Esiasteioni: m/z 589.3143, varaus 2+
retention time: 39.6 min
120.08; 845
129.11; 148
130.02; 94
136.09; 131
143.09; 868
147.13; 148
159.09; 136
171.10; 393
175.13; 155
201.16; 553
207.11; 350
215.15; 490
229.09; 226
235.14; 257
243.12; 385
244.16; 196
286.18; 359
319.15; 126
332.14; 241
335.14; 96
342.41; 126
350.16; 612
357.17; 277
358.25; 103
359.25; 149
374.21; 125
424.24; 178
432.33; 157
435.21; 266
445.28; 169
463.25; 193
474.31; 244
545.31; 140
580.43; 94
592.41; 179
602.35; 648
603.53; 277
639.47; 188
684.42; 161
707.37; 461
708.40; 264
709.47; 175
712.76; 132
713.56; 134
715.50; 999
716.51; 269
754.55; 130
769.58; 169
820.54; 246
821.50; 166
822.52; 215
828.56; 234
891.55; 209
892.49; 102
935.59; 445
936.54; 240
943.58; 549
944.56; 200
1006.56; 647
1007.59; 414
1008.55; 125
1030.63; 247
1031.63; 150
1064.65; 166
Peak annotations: [(175.13, "y_1 +R"), (359.25, "y_3 +AI"), (474.31, "y_4 +D"), (602.35, "y_5 +Q"), (715.50, "y_6 +I"), (828.56, "y_7 +I"), (943.58, "y_8 +D"), (1030.63, "y_9 +S"), (235.14, "b_2 +FS"), (350.16, "b_3 +D"), (463.25, "b_4 +I"), (332.14, "b_3-H2O"), (445.28, "b_4-H2O"), (207.11, "a_2"), (435.21, "a_4"), (580.43, "prec-H2O²⁺"), (603.53, "y_5 iso1"), (716.51, "y_6 iso1"), (944.56, "y_8 iso1"), (1031.63, "y_9 iso1")]
Peptide candidates:
  FSDIIQDAIR - 99%
Elemental formula: C52H84N14O17; Theoretical neutral mass: 1176.6139 Da; Precursor mass error: +0.1 ppm; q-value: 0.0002; From protein: Flagellar hook-associated protein 2 (Ccel_0105, B8I4D9); Protein positions: 687-696; Protein's organism: Ruminiclostridium cellulolyticum; Stretches of unproven order: A8-I9

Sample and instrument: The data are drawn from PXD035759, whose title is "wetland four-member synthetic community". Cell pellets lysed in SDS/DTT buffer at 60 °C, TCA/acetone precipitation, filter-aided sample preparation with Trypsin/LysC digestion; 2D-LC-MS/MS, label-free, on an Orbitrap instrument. Peptides were generated by digestion with trypsin. Measured on LTQ Orbitrap Elite (HCD). Fragment tolerance: 0.5 m/z.